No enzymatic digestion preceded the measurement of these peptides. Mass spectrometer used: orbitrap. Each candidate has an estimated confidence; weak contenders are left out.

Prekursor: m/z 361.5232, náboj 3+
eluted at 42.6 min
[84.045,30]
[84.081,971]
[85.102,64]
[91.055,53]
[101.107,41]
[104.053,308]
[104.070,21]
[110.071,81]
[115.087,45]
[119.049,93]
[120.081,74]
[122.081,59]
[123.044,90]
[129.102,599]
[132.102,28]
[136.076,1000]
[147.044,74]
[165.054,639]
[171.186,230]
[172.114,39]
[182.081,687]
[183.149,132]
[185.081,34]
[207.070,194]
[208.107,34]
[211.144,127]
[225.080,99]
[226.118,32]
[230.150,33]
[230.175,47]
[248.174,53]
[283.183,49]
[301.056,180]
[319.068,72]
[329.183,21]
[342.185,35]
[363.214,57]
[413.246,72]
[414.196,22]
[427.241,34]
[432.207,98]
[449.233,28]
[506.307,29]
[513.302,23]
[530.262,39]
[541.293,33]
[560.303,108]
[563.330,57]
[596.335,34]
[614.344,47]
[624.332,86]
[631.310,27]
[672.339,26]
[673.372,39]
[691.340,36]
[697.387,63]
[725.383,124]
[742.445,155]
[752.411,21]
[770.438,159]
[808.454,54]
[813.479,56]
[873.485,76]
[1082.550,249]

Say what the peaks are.
84.081,immonium K-NH3
101.107,a1
104.053,immonium M
136.076,immonium Y
182.081,y1
230.150,b2
329.183,b6++
342.185,int. PLM
414.196,b4-H2O
432.207,b4
560.303,b5
742.445,a7
770.438,b7
1082.550,parent

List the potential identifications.
KTSDKPLMY - very high, 99%

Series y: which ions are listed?
y1.

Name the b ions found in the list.
b2, b4, b5, b6 and b7.

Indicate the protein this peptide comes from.
Ubinuclein-2 (UBN2, Q6ZU65), residues 972 to 980.